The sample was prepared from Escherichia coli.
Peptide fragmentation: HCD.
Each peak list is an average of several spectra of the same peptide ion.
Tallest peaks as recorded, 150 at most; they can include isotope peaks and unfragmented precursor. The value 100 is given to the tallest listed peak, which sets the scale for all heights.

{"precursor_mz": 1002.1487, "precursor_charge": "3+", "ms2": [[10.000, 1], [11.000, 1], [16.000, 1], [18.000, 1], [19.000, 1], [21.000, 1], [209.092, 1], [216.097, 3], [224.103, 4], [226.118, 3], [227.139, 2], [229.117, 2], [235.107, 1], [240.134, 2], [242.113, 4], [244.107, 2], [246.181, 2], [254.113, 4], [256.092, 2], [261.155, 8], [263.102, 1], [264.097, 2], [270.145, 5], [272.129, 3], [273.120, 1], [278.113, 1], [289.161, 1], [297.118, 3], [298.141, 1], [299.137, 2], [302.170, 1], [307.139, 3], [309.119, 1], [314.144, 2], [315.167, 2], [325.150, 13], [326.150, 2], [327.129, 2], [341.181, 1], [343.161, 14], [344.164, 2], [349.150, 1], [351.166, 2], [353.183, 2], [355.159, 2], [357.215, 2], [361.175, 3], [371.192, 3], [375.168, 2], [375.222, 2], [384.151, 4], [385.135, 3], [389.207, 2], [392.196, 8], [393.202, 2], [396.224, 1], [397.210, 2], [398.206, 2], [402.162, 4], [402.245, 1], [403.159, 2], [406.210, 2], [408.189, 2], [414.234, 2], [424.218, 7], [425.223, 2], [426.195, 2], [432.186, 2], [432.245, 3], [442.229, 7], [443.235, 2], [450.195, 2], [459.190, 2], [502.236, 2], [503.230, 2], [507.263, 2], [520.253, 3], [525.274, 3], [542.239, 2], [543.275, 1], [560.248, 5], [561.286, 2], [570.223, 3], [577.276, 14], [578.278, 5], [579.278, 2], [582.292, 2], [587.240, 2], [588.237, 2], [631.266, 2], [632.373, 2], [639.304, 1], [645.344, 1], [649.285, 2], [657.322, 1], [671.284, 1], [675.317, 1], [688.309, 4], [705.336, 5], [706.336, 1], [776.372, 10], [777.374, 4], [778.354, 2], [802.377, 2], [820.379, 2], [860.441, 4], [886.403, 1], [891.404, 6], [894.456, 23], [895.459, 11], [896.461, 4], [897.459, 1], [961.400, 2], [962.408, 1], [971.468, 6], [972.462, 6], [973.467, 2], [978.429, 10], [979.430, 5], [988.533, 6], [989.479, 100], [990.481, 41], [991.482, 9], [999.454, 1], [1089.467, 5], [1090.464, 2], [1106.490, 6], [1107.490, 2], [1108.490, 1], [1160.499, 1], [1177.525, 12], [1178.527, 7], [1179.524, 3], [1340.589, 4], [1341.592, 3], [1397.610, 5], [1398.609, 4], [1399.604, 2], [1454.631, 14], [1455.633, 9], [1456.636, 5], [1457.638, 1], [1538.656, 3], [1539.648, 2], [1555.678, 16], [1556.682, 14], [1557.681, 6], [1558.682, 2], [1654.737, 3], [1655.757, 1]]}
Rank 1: [+71.0371]-LAFTAGTSVAATSTVTGGYAQSDAQGQMNK (0.99)
Monoisotopic mass: 3003.4244 Da
Fragment assignments: {"216.097": "int. TGG", "261.155": "y2", "278.113": "int. GGY", "302.170": "int. TVT", "314.144": "int. QGQ", "315.167": "int. VTGG", "349.150": "int. GGYA", "361.175": "int. ATST", "375.168": "y3-NH3", "389.207": "int. TSTV", "392.196": "y3", "393.202": "y3 isotope", "402.162": "int. AQSD", "403.159": "int. AQSD isotope", "450.195": "int. YAQS", "502.236": "y4-H2O", "503.230": "y4-NH3", "520.253": "y4", "560.248": "y5-NH3", "577.276": "y5", "578.278": "y5 isotope", "579.278": "y5 2nd isotope", "688.309": "y6-NH3", "705.336": "y6", "706.336": "y6 isotope", "776.372": "y7", "777.374": "y7 isotope", "891.404": "y8", "961.400": "y9-NH3", "962.408": "y9-NH3 isotope", "978.429": "y9", "979.430": "y9 isotope", "999.454": "y20-NH3^2", "1089.467": "y10-NH3", "1090.464": "y10-NH3 isotope", "1106.490": "y10", "1107.490": "y10 isotope", "1108.490": "y10 2nd isotope", "1160.499": "y11-NH3", "1177.525": "y11", "1178.527": "y11 isotope", "1179.524": "y11 2nd isotope", "1340.589": "y12", "1341.592": "y12 isotope", "1397.610": "y13", "1398.609": "y13 isotope", "1399.604": "y13 2nd isotope", "1454.631": "y14", "1455.633": "y14 isotope", "1456.636": "y14 2nd isotope", "1457.638": "y14 3rd isotope", "1538.656": "y15-NH3", "1539.648": "y15-NH3 isotope", "1555.678": "y15", "1556.682": "y15 isotope", "1557.681": "y15 2nd isotope", "1558.682": "y15 3rd isotope", "1654.737": "y16", "1655.757": "y16 isotope"}